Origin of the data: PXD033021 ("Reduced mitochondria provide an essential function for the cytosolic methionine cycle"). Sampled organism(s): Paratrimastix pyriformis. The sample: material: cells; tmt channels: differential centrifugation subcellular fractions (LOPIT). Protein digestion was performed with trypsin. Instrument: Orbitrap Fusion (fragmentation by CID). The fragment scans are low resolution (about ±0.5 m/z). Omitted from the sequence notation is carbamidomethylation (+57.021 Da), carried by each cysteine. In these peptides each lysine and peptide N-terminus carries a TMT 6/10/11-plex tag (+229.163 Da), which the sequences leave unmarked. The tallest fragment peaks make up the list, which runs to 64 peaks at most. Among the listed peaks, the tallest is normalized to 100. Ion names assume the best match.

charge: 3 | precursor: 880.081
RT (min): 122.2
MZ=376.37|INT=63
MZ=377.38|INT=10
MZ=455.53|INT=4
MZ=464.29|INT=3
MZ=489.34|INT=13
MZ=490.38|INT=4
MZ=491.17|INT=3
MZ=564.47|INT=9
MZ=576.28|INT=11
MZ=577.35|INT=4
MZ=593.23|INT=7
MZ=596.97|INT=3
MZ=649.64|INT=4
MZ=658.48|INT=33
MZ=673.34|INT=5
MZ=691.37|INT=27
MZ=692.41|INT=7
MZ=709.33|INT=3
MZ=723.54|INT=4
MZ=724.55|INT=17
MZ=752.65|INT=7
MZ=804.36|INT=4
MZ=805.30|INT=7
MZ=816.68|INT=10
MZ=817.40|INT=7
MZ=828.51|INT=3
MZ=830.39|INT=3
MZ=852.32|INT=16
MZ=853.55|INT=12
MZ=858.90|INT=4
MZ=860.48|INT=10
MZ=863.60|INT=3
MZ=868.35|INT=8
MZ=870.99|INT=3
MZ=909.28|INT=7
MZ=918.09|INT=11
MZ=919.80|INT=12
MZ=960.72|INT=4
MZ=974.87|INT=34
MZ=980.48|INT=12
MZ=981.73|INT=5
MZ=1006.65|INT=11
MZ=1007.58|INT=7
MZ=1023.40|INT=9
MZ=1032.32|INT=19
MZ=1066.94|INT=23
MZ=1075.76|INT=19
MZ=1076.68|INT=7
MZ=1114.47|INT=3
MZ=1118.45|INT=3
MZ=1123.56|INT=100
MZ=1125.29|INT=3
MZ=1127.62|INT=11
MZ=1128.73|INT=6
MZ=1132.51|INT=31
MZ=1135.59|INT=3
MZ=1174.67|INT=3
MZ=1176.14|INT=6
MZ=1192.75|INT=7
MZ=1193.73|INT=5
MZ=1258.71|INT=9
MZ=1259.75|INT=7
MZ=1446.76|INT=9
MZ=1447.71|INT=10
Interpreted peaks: y1 +K = 376.37, y2 +I = 489.34, y3 +S = 576.28, y6 +DID = 919.80, y7 +S = 1006.65, y8 +E = 1135.59, y9 +G = 1192.75, y9^2+ = 596.97, b2 +SF = 464.29, b3 +E = 593.23, b4 +M = 724.55, b5 +Q = 852.32, b7 +GA = 980.48, b8 +M(+15.99) = 1127.62, b8^2+ = 564.47, b9 +M = 1258.71, b10^2+ +G = 658.48, b11 +M = 1446.76, b12^2+ +G = 752.65, b13^2+ +E = 816.68, b14^2+ +S = 860.48, b15^2+ +D = 918.09, b16^2+ +I = 974.87, b17^2+ +D = 1032.32, b18^2+ +S = 1075.76, y9-H2O = 1174.67, y17^2+ or b17-H2O^2+ = 1023.40, y1 M+1 = 377.38, y2 M+1 = 490.38, y3 M+1 = 577.35, y7 M+1 = 1007.58, b8 M+1 = 1128.73, y9 M+1 = 1193.73, b9 M+1 = 1259.75, b11 M+1 = 1447.71
Match: SFEMQGAM(+15.99)MGMGESDIDSIK
Estimated confidence: 0.85
Next best: SFEMQGAMM(+15.99)GMGESDIDSIK 0.10
The site of the modification is ambiguous.
Monoisotopic mass: 2637.2200 Da
Intensity explained: 58%
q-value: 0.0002
Organism: Paratrimastix pyriformis
Stretches of unproven order: S1-F2, G6-A7